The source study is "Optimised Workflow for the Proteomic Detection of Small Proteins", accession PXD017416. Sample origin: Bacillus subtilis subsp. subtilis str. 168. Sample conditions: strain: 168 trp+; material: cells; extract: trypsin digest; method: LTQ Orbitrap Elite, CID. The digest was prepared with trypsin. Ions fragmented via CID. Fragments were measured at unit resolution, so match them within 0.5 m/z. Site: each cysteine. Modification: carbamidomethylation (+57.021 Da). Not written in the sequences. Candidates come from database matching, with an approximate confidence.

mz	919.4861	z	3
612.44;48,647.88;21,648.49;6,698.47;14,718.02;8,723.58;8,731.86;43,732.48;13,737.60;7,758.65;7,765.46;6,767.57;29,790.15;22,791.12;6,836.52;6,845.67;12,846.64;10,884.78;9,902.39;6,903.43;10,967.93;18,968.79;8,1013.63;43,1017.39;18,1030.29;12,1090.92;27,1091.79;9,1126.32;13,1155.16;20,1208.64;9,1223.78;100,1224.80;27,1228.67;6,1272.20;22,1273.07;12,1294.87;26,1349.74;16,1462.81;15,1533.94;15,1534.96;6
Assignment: LIVTDGVFSMDGNIAPLPDIVELAEK (0.90)
Modifications: none
Chemical formula: C124H202N28O40S
Precursor mass error: +0.4 ppm
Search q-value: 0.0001
Protein: 8-amino-7-oxononanoate synthase 1 (kbl, O31777)
Residues: 173-198
Order taken from the database: L1-V7, S9-D11, G12-N13, P16-L17, P18-K26
Identified fragments:
612.44;48 "y11++",647.88;21 "y12++",648.49;6 "unknown",698.47;14 "b7",718.02;8 "unknown",723.58;8 "unknown",731.86;43 "b14++",732.48;13 "unknown",737.60;7 "unknown",758.65;7 "b15-H2O++",765.46;6 "unknown",767.57;29 "b15++",790.15;22 "y15++",791.12;6 "unknown",836.52;6 "unknown",845.67;12 "b8",846.64;10 "unknown",884.78;9 "unknown",902.39;6 "unknown",903.43;10 "unknown",967.93;18 "unknown",968.79;8 "unknown",1013.63;43 "y9",1017.39;18 "unknown",1030.29;12 "y19++",1090.92;27 "unknown",1091.79;9 "unknown",1126.32;13 "unknown",1155.16;20 "unknown",1208.64;9 "unknown",1223.78;100 "y11",1224.80;27 "y11 M+1",1228.67;6 "unknown",1272.20;22 "unknown",1273.07;12 "unknown",1294.87;26 "y12",1349.74;16 "b13",1462.81;15 "b14",1533.94;15 "b15",1534.96;6 "b15 M+1"